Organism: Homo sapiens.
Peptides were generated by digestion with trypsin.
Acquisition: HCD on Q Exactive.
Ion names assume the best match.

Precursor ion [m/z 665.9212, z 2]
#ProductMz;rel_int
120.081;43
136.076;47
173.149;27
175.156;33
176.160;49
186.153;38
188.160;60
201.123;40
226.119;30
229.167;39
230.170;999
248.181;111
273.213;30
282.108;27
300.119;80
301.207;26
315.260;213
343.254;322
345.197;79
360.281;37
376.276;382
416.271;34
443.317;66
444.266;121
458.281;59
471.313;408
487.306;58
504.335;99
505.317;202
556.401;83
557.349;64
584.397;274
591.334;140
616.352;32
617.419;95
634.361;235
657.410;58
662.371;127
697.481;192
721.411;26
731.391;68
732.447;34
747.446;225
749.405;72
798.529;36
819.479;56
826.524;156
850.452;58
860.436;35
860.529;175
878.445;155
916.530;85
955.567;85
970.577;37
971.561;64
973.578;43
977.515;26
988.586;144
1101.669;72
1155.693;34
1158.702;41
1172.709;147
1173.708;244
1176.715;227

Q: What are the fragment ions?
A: {"y1": 376.276, "y2": 505.317, "y3": 634.361, "y4": 747.446, "y5": 860.529, "y6": 988.586, "b1": 343.254, "b2": 471.313, "b3": 584.397, "b4": 697.481, "b5": 826.524, "b6": 955.567, "y2-H2O": 487.306, "y3-H2O": 616.352, "y6-H2O": 970.577, "y6-NH3": 971.561, "a1": 315.260, "a2": 443.317, "a3": 556.401, "a5": 798.529, "precursor-NH3 2+": 657.410, "intact tag": 230.170}

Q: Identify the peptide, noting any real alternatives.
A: [TMT6plex]-LQLLEEK[TMT6plex] (0.90) or [TMT6plex]-LQILEEK[TMT6plex] (0.05)
Mass alone cannot separate the I and L versions.

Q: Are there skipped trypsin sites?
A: None.

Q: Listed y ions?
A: y1, y2, y3, y4, y5 and y6.